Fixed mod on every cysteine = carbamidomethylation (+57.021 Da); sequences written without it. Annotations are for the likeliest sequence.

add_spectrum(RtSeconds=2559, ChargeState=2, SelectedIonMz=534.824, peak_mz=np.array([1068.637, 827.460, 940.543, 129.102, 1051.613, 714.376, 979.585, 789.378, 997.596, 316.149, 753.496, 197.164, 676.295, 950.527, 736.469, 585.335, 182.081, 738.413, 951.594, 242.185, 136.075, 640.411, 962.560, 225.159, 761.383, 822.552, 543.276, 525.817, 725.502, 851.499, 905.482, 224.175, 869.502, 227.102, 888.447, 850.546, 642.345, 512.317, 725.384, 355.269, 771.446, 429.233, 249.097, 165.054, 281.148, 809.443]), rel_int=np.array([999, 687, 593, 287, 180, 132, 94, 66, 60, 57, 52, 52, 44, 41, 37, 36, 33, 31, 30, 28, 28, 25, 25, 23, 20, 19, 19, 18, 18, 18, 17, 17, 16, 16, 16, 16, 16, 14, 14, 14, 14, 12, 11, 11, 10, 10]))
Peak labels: 316.149 y3 +PEA, 429.233 y4 +L, 585.335 y5 +R, 714.376 y6 +E, 827.460 y7 +L, 940.543 y8 +L, 242.185 b2 +KL, 355.269 b3 +L, 640.411 b5 +ER, 753.496 b6 +L, 850.546 b7 +P, 979.585 b8 +E, 809.443 y7-H2O, 224.175 b2-H2O, 225.159 b2-NH3, 736.469 b6-NH3, 962.560 b8-NH3, 725.502 a6, 822.552 a7, 951.594 a8, 525.817 precursor-H2O^2, 1068.637 precursor, 227.102 internal PE, 512.317 internal LLER
Top hit: KLLERLPEA - 0.99
PTMs: none
Formula: C48H85N13O14
Calculated mass: 1067.6339 Da

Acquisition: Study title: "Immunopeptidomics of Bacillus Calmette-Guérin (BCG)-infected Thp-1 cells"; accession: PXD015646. No protease step here; the peptides were measured undigested. The mass spectrometer was Orbitrap Fusion Lumos.